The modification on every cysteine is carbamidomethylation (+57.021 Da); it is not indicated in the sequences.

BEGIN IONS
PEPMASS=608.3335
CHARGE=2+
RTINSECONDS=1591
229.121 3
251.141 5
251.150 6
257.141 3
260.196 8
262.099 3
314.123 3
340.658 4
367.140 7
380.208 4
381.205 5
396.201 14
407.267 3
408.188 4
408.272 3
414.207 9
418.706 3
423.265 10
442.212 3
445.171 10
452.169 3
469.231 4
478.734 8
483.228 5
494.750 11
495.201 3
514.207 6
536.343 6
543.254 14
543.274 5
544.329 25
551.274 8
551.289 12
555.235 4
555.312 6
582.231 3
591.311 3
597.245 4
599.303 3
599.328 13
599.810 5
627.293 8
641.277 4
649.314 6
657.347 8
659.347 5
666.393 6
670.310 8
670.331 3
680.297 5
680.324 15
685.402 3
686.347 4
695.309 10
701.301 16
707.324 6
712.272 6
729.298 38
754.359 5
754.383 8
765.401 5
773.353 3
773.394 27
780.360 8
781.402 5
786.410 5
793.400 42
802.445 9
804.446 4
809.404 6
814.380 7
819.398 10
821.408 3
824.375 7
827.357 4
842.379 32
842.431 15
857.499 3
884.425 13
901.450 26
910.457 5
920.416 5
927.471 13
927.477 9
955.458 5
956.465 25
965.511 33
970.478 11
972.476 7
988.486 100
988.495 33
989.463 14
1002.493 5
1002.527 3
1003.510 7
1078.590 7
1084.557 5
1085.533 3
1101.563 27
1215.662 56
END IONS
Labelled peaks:
793.400  b(6)
965.511  y(7)
956.465  b(7)
680.324  b(5)
543.254  LYHE internal
396.201  b(3)-18
599.328  parent-18^2
423.265  y(3)
414.207  b(3)
802.445  y(6)
478.734  b(7)^2
260.196  y(2)
551.274  b(4)
1078.590  y(8)
251.150  b(2)
536.343  y(4)
599.810  parent-17^2
765.401  a(6)
340.658  b(5)^2
Peptide matches:
  HLYHELYLK [very strong, 99%]
Theoretical neutral mass: 1214.6448 Da; Precursor error: +6.3 ppm; Backbone bonds with an ion: 7 of 8; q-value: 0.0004

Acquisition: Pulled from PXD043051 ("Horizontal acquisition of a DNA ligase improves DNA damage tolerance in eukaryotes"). Origin (species): Adineta vaga. Recorded for this sample: material: whole animal soluble protein extract. Protein digestion was performed with trypsin. The experiment used timsTOF Pro as its mass spectrometer.